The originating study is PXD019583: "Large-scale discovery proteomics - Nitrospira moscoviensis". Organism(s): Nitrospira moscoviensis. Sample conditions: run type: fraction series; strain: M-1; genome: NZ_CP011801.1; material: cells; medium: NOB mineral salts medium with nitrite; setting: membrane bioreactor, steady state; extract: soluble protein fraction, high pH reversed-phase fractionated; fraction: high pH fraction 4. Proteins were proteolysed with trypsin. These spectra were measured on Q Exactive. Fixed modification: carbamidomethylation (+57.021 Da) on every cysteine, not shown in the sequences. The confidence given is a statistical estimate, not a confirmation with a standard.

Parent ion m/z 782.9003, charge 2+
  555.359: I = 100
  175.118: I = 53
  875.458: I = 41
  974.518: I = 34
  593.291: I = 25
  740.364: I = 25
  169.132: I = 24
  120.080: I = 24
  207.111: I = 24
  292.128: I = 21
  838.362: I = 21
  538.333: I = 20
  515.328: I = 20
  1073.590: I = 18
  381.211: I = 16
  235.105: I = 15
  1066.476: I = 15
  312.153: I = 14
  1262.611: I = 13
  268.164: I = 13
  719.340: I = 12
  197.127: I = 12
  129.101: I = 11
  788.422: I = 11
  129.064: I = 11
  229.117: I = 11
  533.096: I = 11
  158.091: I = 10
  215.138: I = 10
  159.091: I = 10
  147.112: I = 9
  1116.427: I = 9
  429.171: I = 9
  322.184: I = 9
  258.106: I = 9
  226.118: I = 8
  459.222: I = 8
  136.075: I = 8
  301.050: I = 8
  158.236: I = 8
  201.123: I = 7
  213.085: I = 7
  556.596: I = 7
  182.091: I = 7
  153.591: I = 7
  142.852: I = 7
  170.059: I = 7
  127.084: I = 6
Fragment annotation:
175.118 y1 +R
515.328 y4 +LVQ
788.422 y7 +SAD
875.458 y8 +S
974.518 y9 +V
1073.590 y10 +V
235.105 b2 +SF
292.128 b3 +G
1262.611 b13
158.091 y1-NH3
207.111 a2
258.106 GAE internal
120.080 Imm-F
Candidate: SFGAEVVSSADLVQR
Assignment confidence: 99%
Modifications: none | Calculated monoisotopic mass: 1563.7893 Da | Precursor error: -2.1 ppm | Explained intensity: 37% | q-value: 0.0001 | From protein: Peptidase M24 (NITMOv2_0188, A0A0K2G6Q5) | Protein positions: 135-149 | Taxon: Nitrospira moscoviensis | Precursor neutral mass: 1563.786 Da | Residues whose order the peaks leave open: S1-F2, A4-E5, S9-D11, L12-V13